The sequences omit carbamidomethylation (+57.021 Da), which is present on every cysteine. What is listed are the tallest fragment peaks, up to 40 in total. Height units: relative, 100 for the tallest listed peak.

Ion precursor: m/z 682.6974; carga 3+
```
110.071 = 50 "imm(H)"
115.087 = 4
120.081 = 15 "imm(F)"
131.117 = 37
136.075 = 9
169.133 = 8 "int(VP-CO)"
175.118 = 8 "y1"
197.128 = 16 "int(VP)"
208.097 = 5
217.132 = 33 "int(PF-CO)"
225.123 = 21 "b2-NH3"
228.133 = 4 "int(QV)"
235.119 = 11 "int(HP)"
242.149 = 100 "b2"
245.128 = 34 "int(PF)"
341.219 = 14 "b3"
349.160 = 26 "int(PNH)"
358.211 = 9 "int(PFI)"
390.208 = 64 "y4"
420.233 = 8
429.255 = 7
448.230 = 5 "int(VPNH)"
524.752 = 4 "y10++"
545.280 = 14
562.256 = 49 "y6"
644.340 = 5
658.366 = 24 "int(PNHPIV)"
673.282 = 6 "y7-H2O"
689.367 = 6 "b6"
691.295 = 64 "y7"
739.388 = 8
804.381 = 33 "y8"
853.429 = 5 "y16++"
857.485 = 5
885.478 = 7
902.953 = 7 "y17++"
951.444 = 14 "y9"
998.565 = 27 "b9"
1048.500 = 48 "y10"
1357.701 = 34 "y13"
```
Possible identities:
  LQVPNHPIVPFIEGDGTGR 0.99
Elemental formula: C92H144N26O27; Monoisotopic mass: 2045.0694 Da; Error: +0.5 ppm; Share of listed intensity explained: 87%; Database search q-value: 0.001; Stretches of unproven order: L1-Q2, P4-H6, P7-V9, G14-D15, G16-G18

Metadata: Digestion of the proteins employed trypsin. Note that the instrument was Q Exactive. Where isotope peaks gave a fragment's charge, it was converted to its singly charged m/z.